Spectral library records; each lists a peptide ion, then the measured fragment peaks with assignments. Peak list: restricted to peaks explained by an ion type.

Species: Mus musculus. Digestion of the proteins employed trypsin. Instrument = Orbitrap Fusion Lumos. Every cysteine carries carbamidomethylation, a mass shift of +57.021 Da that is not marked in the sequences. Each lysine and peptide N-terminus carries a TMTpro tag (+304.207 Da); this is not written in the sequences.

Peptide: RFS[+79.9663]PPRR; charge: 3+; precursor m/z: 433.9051
[112.087,32] [imm. R-NH3];[120.081,28] [imm. F];[157.108,17] [y1-H2O]
[175.119,100] [y1];[231.161,72] [b1^2+];[263.167,17] [y4^2+]
[411.246,20] [y3-NH3];[508.298,34] [y4-NH3];[525.325,25] [y4]
[580.389,23] [a2];[591.357,17] [b2-NH3];[677.405,85] [b3-H3PO4]
Probability: 98%

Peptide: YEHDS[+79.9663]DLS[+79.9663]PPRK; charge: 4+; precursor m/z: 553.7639
[110.071,49] [imm. H];[305.214,35] [cleaved tag];[451.319,100] [y1]
[468.277,34] [b1];[569.325,16] [a2];[597.320,90] [b2]
[734.378,43] [b3];[801.525,97] [y4];[849.405,39] [b4]
[918.426,16] [b5-H3PO4];[983.631,53] [y6-H3PO4];[1033.453,48] [b6-H3PO4]
[1098.658,13] [y7-H3PO4];[1131.430,12] [b6]
Probability: 99%

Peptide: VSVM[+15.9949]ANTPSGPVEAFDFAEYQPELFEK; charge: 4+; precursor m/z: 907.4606
[120.080,57] [imm. F];[136.075,26] [imm. Y];[169.133,10] [int(PV-CO)]
[181.097,6] [int(TP-H2O)];[185.092,8] [int(PS)];[197.128,6] [int(PV)]
[199.107,9] [int(TP)];[201.087,7] [int(EA)];[216.098,7] [int(NT)]
[227.102,26] [int(PE)];[263.102,10] [int(FD)];[292.129,7] [int(YQ)]
[305.214,12] [cleaved tag];[326.171,10] [int(PVE)];[340.186,11] [int(PEL)]
[397.208,13] [int(PVEA)];[404.282,21] [b1];[438.234,12] [int(PSGPV)]
[451.319,76] [y1];[463.182,7] [int(EAFD)];[491.314,14] [b2]
[562.388,8] [a3];[567.277,14] [int(PSGPVE)];[580.362,45] [y2]
[590.383,51] [b3];[673.420,8] [b4-CH4SO];[727.430,48] [y3]
[737.418,56] [b4];[808.450,45] [b5];[840.513,23] [y4]
[858.499,11] [b6-CH4SO];[922.498,22] [b6];[959.544,8] [b7-CH4SO]
[969.556,9] [y5];[1005.533,7] [b7-H2O];[1006.519,7] [b7-NH3]
[1023.544,55] [b7];[1066.609,100] [y6];[1177.644,7] [y7-NH3]
[1442.760,9] [b12-H2O];[1571.803,16] [b13-H2O];[1642.839,13] [b14-H2O]
Probability: 99%

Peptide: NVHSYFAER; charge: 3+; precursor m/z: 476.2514
[110.071,100] [imm. H];[120.081,11] [imm. F];[136.076,7] [imm. Y]
[158.092,7] [y1-NH3];[175.119,35] [y1];[201.087,4] [int(AE)]
[219.113,4] [int(FA)];[223.108,11] [int(SY-CO)];[225.098,25] [int(HS)]
[251.101,8] [int(SY)];[305.214,17] [cleaved tag];[328.196,13] [b3^2+]
[358.172,8] [y3-NH3];[362.707,13] [b4-H2O^2+];[371.712,10] [b4^2+]
[375.199,10] [y3];[391.262,9] [a1];[398.171,6] [int(SYF)]
[419.257,100] [b1];[490.331,38] [a2];[505.240,6] [y4-NH3]
[518.326,70] [b2];[522.267,22] [y4];[685.330,32] [y5]
[754.351,7] [y6-H2O];[772.362,82] [y6];[891.410,18] [y7-H2O]
[909.420,21] [y7];[1008.488,6] [y8]
Probability: 99%

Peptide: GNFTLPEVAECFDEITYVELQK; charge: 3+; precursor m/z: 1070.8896
[120.080,16] [imm. F];[136.075,23] [imm. Y];[199.107,7] [int(PE-CO)]
[217.081,8] [int(DE-CO)];[227.102,23] [int(PE)];[245.076,9] [int(DE)]
[305.214,15] [cleaved tag];[326.171,20] [int(PEV)];[361.117,6] [int(AEC)]
[423.132,11] [int(CFD)];[451.319,29] [y1];[476.278,15] [b2]
[552.176,8] [int(ECFD)];[579.377,19] [y2];[623.348,12] [b3]
[692.462,18] [y3];[706.384,12] [b4-H2O];[724.394,50] [b4]
[809.483,13] [a5];[819.463,17] [b5-H2O];[821.503,18] [y4]
[837.477,100] [b5];[920.570,11] [y5];[1035.573,9] [a7]
[1063.575,11] [b7];[1162.644,14] [b8];[1233.669,11] [b9]
Probability: 99%

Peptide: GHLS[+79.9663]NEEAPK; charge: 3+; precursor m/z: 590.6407
[250.150,12] [b2^2+];[274.690,17] [y2^2+];[305.214,10] [cleaved tag]
[362.236,11] [b1];[398.225,30] [b5-H3PO4^2+];[451.320,34] [y1]
[471.299,13] [a2];[499.294,45] [b2];[511.734,10] [b6^2+]
[548.372,100] [y2];[576.255,6] [b7^2+];[612.378,9] [b3]
[619.409,20] [y3];[681.400,15] [b4-H3PO4];[748.452,7] [y4]
[924.485,49] [b6-H3PO4];[1053.527,53] [b7-H3PO4];[1124.564,17] [b8-H3PO4]
[1140.530,7] [y7-H2O]
Probability: 99%